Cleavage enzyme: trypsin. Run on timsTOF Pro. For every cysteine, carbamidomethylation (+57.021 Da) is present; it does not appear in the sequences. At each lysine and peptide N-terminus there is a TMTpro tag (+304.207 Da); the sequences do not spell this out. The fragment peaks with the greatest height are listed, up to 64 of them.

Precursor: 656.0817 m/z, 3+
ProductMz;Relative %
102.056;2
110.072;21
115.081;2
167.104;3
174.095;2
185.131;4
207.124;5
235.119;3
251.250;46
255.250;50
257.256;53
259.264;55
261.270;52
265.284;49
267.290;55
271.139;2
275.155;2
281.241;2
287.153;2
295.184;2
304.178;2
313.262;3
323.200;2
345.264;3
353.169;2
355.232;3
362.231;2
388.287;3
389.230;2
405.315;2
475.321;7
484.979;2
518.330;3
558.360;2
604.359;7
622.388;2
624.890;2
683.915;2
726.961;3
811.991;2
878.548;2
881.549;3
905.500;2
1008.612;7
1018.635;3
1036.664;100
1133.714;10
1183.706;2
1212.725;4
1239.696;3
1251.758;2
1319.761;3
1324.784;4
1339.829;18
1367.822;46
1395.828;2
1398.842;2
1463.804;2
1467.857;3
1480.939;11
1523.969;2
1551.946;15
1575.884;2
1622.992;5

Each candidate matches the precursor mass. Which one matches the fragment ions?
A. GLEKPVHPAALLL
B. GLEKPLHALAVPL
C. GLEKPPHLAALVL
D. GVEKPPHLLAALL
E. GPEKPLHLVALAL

Answer: C
Matched b and y ions per candidate: 5 for A, 5 for B, 10 for C, 1 for D and 3 for E.

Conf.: very strong
Matched peaks: 102.056: immonium E; 110.072: immonium H; 355.232: AALV internal; 362.231: b1; 475.321: b2; 558.360: b5-18(2+); 604.359: b3; 811.991: b10(2+); 1018.635: b4-18; 1036.664: b4; 1133.714: b5; 1339.829: a7; 1367.822: b7; 1480.939: b8; 1551.946: b9; 1622.992: b10